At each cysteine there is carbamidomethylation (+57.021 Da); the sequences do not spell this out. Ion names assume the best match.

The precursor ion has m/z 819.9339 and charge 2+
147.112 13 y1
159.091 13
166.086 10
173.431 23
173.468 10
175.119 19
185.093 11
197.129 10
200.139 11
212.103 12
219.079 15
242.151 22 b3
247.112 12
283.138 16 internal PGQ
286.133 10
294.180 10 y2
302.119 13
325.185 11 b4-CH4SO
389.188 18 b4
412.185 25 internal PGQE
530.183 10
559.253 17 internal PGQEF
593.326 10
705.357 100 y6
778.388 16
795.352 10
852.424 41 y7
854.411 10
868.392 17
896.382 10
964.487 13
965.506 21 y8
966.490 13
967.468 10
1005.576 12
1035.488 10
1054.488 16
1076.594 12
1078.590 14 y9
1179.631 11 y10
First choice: AAVM[Oxidation]ATLLFPGQEFK, 0.99
Modified residues: oxidation on M4 | Monoisotopic mass: 1637.8487 Da | Matched intensity: 49% | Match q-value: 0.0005 | Order not shown by the fragments: A1-V3, P10-E13

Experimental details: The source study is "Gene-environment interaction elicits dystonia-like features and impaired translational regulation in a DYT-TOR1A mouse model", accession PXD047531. Sample origin: Mus musculus. Conditions of this sample: material: cerebral cortex; treatment: naive (no nerve injury); fraction: 5. Proteolysis was carried out with trypsin. Instrument used: Orbitrap Fusion. Fragmentation used: HCD.